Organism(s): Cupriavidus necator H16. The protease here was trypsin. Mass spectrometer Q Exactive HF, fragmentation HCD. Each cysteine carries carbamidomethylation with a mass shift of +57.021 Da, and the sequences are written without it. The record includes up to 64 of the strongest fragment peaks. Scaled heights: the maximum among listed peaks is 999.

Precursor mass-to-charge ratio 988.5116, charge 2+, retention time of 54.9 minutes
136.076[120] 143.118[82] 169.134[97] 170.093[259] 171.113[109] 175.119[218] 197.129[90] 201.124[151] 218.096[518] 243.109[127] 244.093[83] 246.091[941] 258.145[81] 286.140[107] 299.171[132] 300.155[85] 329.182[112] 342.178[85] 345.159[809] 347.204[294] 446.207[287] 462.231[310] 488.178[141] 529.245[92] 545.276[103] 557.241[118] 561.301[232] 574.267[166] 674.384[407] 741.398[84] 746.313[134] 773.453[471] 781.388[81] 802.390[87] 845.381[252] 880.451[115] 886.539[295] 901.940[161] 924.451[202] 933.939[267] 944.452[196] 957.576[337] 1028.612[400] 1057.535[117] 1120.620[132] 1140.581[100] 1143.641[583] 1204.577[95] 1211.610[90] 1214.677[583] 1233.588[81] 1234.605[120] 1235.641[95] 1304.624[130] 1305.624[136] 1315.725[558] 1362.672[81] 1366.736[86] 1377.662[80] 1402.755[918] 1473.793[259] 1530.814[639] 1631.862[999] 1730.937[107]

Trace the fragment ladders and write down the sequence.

The precursor's neutral mass is 1975.009 Da, given m/z 988.5116 and charge 2+.

y ions in order from the C-terminus, measured from water plus a proton (19.018):
y1 175.119: +156.101 = R
y3 347.204: +172.085 = a gap (could be A + T, in either order)
y4 462.231: +115.027 = D
y5 561.301: +99.070 = V
y6 674.384: +113.083 = L/I
y7 773.453: +99.069 = V
y8 886.539: +113.086 = L/I
y9 957.576: +71.037 = A
y10 1028.612: +71.036 = A
y11 1143.641: +115.029 = D
y12 1214.677: +71.036 = A
y13 1315.725: +101.048 = T
y14 1402.755: +87.030 = S
y15 1473.793: +71.038 = A
y16 1530.814: +57.021 = G
y17 1631.862: +101.048 = T
y18 1730.937: +99.075 = V
Spacing between the final y ion and MH+: 245.08 = a gap (could be M + N, in either order)

b series | from N-terminus | start H+ (1.007):
b2 246.091: +245.084 = a gap (could be M + N, in either order)
b3 345.159: +99.068 = V
b4 446.207: +101.048 = T
b(n) 574.267: +128.060 = a gap (could be Q, or A + G, in either order)

So far the sequence reads [245.084 Da]VTGASTADAALVLVD[172.085 Da]R, with masses in place of the unread parts. L = Leu or Ile.

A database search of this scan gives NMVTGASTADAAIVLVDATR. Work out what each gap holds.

245.084: NM, 245.083 by calculation
172.085: AT, 172.085 by calculation
Its calculated mass is 1975.004 Da, and the precursor gives 1975.009.

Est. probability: 99%
Peak identities:
- y1+, 175.12
- int. VT, 201.12
- a2+, 218.10
- b2+, 246.09
- int. VTG, 258.15
- int. VDA, 286.14
- int. VTGA, 329.18
- b3+, 345.16
- y3+, 347.20
- b4+, 446.21
- y4+, 462.23
- b6-NH3+, 557.24
- y5+, 561.30
- b6+, 574.27
- y6+, 674.38
- y7+, 773.45
- y8+, 886.54
- y9+, 957.58
- y10+, 1028.61
- y11+, 1143.64
- y12+, 1214.68
- y13+, 1315.73
- y14+, 1402.76
- y15+, 1473.79
- y16+, 1530.81
- y17+, 1631.86
- y18+, 1730.94